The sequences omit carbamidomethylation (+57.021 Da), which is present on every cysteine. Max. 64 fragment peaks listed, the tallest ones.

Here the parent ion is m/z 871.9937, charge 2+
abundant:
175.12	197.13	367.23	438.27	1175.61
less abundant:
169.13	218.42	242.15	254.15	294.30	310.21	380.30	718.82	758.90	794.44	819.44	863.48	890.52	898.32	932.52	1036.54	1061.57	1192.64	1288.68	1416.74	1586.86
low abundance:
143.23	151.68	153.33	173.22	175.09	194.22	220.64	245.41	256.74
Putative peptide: [Delta:H(2)C(2)]-IGLGAINEIIQTYRR
P(correct): 0.90
Calculated monoisotopic mass: 1741.9839 Da
Explained intensity: 73%
Bond coverage: 7 of 14
Source protein: CBS domain containing protein (Fjoh_1694, A5FJ94)
Location: 174-188
Observed mass: 1741.973 Da
Residues the ladder does not order: I1-G2, N7-E8, I9-R14
Fragment matches: 367.23 b4+; 197.13 b2+; 438.27 b5+; 1175.61 y9-NH3+; 175.12 y1+; 310.21 b3+; 169.13 a2+; 932.52 y7-NH3+; 1416.74 y12-NH3+; 794.44 b8+; 1192.64 y9+; 863.48 p-NH3++; 1586.86 y14-NH3+; 819.44 y6-NH3+; 242.15 IQ internal; 1061.57 y8-NH3+

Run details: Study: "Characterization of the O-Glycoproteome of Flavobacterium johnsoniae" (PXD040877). Species: Flavobacterium johnsoniae UW101. Conditions of this sample: strain: UW101; material: soluble fraction; extract: SDS-PAGE gel bands, trypsin digest. enzyme=trypsin. Instrument used: Orbitrap Fusion Lumos.